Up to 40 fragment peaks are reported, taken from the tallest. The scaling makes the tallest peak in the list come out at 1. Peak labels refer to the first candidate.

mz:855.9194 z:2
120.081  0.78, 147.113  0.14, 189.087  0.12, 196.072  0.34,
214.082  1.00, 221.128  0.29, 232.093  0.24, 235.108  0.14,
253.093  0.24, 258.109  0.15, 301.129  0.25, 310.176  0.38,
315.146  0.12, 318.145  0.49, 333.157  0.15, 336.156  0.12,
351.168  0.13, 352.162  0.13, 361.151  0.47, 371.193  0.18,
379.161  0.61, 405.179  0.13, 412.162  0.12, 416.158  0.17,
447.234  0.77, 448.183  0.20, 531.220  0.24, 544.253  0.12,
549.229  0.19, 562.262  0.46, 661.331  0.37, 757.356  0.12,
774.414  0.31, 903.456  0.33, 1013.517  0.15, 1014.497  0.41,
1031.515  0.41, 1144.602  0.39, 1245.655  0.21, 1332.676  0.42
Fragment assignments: y1 +K at 147.113, y2 +Y at 310.176, y3 +H at 447.234, y4 +D at 562.262, y5 +V at 661.331, y6 +L at 774.414, y7 +E at 903.456, y8 +Q at 1031.515, y9 +L at 1144.602, y10 +T at 1245.655, y11 +S at 1332.676, b2 +[+43.0058]-ST at 232.093, b3 +F at 379.161, y4-H2O at 544.253, y8-NH3 at 1014.497, b2-H2O at 214.082, b3-H2O at 361.151, b4-H2O at 448.183, b5-H2O at 549.229, a3 at 351.168, int. ST at 189.087, int. FS at 235.108, int. DH at 253.093, int. QE at 258.109, int. HY at 301.129, int. TFS-H2O at 318.145, int. TFS at 336.156, int. VDH at 352.162, int. LQE at 371.193, int. DHY at 416.158, Imm-F at 120.081
Possible peptides:
  [+43.0058]-STFSTLQELVDHYK 99%
Modified residues: carbamylation on the N-terminus
Calculated monoisotopic mass: 1709.8261 Da
Error: -1.1 ppm
Bonds covered: 12 of 13
Source protein: Tyrosine-protein kinase HCK (HCK, P08631)
Residues: 214-227
Species: Homo sapiens
Residues the ladder does not order: S1-T2

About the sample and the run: Species sampled: Homo sapiens. Recorded for this sample: clinical group: histologically normal; time: adult; material: monocytes; extract: basic reversed-phase peptide fractionation; method: basic reversed-phase fractionation, LTQ Orbitrap Elite; fraction: 21. Proteolysis: trypsin. The fragments were produced by HCD.